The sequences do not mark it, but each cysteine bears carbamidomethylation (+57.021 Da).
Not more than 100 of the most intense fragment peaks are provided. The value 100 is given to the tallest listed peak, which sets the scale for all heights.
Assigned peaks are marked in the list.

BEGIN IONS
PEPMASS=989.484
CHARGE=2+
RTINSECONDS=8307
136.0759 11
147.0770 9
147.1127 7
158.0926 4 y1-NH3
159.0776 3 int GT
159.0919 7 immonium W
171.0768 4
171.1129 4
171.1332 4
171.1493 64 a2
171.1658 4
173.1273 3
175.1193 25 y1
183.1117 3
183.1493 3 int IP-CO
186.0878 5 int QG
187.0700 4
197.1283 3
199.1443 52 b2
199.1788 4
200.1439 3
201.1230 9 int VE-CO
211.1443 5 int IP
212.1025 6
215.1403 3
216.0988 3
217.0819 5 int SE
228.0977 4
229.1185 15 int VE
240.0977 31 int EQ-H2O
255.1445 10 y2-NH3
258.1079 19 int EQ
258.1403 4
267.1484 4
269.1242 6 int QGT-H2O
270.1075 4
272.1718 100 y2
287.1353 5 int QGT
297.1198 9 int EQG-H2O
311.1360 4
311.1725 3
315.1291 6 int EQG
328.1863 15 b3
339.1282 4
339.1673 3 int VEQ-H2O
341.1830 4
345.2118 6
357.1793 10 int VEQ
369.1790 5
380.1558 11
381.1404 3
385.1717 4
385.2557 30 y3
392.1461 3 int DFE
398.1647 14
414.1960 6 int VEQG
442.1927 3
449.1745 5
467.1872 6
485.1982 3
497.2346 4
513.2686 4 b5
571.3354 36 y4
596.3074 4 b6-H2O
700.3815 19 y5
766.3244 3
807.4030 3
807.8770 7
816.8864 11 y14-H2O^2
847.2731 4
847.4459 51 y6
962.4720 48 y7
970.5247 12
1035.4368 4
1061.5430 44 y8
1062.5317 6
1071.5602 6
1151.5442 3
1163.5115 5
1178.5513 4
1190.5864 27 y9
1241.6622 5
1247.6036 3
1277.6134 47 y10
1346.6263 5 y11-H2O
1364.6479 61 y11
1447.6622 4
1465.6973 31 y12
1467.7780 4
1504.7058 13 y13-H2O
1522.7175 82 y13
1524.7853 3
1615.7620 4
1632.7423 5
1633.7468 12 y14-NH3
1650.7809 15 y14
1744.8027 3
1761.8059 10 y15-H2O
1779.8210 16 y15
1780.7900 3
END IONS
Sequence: VVEQGTSSEVDFEWIPR 99%
Formula: C88H132N22O30 | Calculated mass: 1976.9480 Da | Share of listed intensity explained: 79% | Bond coverage: 15 of 16 | Species: Caenorhabditis elegans | Measured neutral mass: 1976.953 Da | Order not fixed by the main ion series: none

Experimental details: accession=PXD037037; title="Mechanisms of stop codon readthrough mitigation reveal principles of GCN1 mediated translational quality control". Organisms in this study: Caenorhabditis elegans and Homo sapiens. The protease used was trypsin. Note that the data were acquired on Q Exactive HF with HCD fragmentation.